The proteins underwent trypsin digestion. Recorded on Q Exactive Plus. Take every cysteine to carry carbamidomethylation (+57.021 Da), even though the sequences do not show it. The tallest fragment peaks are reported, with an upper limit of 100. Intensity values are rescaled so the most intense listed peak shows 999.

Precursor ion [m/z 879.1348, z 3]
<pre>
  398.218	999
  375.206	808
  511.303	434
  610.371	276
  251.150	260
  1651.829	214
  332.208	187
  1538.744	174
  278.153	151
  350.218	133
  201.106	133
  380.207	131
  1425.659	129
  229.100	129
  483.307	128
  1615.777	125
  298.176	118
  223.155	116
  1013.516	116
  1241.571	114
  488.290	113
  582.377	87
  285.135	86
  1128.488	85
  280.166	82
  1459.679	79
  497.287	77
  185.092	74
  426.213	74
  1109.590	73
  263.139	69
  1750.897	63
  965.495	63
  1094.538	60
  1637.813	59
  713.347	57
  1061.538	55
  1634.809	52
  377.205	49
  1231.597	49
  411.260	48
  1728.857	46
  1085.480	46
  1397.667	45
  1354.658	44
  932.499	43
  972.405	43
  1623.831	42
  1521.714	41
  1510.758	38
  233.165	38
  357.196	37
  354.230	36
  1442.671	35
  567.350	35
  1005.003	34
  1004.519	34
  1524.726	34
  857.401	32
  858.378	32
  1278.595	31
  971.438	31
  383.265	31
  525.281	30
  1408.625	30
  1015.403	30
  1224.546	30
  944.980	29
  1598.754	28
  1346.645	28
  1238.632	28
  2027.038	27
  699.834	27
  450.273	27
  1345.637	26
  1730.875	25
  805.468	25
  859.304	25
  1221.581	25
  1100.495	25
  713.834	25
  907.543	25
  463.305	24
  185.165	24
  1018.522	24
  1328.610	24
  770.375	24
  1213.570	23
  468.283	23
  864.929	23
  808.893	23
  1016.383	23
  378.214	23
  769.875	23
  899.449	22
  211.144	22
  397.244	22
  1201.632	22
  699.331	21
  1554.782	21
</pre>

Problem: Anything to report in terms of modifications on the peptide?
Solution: Nope.

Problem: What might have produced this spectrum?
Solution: LFHLVPSIIGVNNHECGFLLPMK
Posterior probability: 99%

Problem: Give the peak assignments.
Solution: 398.218 is b3, 375.206 is y3, 511.303 is b4, 610.371 is b5, 251.150 is internal HL, 278.153 is y2, 350.218 is internal HLV, 201.106 is internal PM-CO, 380.207 is b3-H2O, 229.100 is internal PM, 483.307 is a4, 1615.777 is y14, 298.176 is internal PSI, 223.155 is internal HL-CO, 1013.516 is y18++, 488.290 is y4, 582.377 is a5, 285.135 is internal FH, 280.166 is internal PSI-H2O, 1459.679 is y12, 497.287 is internal FHLV, 185.092 is internal PS, 965.495 is y8, 1094.538 is y9, 1231.597 is y10, 411.260 is internal PSII, 1728.857 is y15, 233.165 is a2, 357.196 is y3-H2O, 567.350 is internal PSIIGV, 1005.003 is y18-NH3++, 1004.519 is y18-H2O++, 383.265 is internal IIGV, 1598.754 is y14-NH3, 1346.645 is y11 isotope, 1345.637 is y11, 805.468 is y7, 907.543 is b8, 1328.610 is y11-NH3, 468.283 is internal PSIIG, 864.929 is y15++, 211.144 is internal LP, 397.244 is internal LVPS

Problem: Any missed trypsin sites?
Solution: Zero missed sites.

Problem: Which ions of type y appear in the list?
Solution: y2, y3, y4, y7, y8, y9, y10, y11, y12, y14, y15 and y18.

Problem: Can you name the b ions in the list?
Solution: b3, b4, b5 and b8.